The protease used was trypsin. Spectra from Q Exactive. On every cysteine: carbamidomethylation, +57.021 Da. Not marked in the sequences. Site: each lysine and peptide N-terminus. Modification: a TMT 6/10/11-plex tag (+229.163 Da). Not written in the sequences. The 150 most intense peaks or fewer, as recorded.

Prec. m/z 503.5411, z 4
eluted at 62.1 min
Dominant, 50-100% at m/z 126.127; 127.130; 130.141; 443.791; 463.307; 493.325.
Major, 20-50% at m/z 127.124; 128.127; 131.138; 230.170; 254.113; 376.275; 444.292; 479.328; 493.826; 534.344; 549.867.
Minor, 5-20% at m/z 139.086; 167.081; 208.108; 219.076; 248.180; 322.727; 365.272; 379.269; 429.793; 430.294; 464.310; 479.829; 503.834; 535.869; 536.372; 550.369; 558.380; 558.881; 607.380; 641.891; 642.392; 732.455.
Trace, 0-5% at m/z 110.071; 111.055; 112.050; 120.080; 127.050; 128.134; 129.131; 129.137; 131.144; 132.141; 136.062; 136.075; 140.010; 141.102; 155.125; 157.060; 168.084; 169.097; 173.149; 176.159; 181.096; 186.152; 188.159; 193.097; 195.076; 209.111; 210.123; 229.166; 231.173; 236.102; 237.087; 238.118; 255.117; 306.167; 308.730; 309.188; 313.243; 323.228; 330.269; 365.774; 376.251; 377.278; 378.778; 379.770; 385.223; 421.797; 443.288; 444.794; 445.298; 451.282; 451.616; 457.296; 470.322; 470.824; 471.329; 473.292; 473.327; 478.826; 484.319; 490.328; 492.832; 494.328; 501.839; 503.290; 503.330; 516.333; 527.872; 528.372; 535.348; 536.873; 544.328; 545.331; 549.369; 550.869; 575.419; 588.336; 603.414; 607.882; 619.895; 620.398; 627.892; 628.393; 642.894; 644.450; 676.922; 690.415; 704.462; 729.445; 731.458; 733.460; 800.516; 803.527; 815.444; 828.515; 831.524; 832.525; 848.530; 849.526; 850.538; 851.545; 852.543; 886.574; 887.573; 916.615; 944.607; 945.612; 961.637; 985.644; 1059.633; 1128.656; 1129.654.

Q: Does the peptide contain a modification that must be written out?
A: Yes, the following: phosphorylation on S8.

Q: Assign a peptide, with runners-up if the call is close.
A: GKIEVLDS(+79.97)PASK
Certainty: 99%

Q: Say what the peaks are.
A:
443.791  b4^2
127.130  tag reporter
463.307  y2
126.127  tag reporter
130.141  tag reporter
493.325  b5^2
444.292  b4^2 isotope
127.124  tag reporter
131.138  tag reporter
230.170  whole tag
534.344  y3
549.867  b6^2
493.826  b5^2 isotope
128.127  tag reporter
376.275  y1
641.891  b8-H3PO4^2
550.369  b6^2 isotope
464.310  y2 isotope
642.392  b8-H3PO4^2 isotope
379.269  b3^2
607.380  b7^2
322.727  b2^2
535.348  y3 isotope
516.333  y3-H2O
607.882  b7^2 isotope
494.328  b5^2 2nd isotope
128.134  tag reporter
444.794  b4^2 2nd isotope
886.574  b4
550.869  b6^2 2nd isotope
131.144  tag reporter
377.278  y1 isotope
141.102  int PA-CO
985.644  b5
231.173  whole tag isotope
379.770  b3^2 isotope
484.319  b5-H2O^2
887.573  b4 isotope
129.137  tag reporter
642.894  b8-H3PO4^2 2nd isotope
690.415  b9-H3PO4^2
815.444  y6-H3PO4
129.131  tag reporter
323.228  b2^2 isotope
644.450  b2
445.298  y2-H2O
132.141  tag reporter isotope
169.097  int PA

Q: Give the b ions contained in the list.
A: b2, b3, b4, b5, b6 and b7.

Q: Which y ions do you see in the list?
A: y1, y2 and y3.

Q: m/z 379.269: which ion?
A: The m/z 379.269 peak is b3^2, meaning the first 3 residues (GKI), charge 2+.